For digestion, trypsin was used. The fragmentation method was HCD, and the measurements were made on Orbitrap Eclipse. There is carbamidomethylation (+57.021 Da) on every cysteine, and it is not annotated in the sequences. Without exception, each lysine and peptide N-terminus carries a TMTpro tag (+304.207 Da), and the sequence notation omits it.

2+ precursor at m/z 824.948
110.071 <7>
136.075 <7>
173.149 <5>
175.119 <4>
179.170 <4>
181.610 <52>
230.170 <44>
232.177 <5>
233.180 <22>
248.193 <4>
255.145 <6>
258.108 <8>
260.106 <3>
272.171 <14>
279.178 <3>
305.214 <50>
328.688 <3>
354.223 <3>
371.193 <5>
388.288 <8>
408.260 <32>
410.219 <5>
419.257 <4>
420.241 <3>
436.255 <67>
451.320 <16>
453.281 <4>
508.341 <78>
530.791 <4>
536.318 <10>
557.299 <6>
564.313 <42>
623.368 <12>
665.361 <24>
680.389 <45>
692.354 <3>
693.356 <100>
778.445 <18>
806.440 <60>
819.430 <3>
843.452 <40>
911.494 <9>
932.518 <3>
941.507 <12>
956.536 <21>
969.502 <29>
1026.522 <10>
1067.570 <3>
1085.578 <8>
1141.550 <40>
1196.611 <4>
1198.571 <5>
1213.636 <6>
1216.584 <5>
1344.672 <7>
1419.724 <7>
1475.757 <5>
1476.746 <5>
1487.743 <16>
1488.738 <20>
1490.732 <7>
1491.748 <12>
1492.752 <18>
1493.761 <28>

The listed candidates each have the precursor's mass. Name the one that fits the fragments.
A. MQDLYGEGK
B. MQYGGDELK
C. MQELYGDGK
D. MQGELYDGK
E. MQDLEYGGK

Option C. Matches among the b and y ions: 8 for A, 6 for B, 16 for C, 10 for D and 8 for E.

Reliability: high, 99%
Identified fragments: 451.32 [y1], 508.34 [y2], 623.37 [y3], 680.39 [y4], 843.45 [y5], 956.54 [y6], 1085.58 [y7], 1213.64 [y8], 436.26 [b1], 564.31 [b2], 693.36 [b3], 806.44 [b4], 969.50 [b5], 1026.52 [b6], 1141.55 [b7], 1198.57 [b8], 1067.57 [y7-H2O], 1196.61 [y8-NH3], 408.26 [a1], 536.32 [a2], 665.36 [a3], 778.45 [a4], 941.51 [a5], 258.11 [internal QE], 371.19 [internal QEL], 136.08 [Y immonium], 305.21 [whole tag]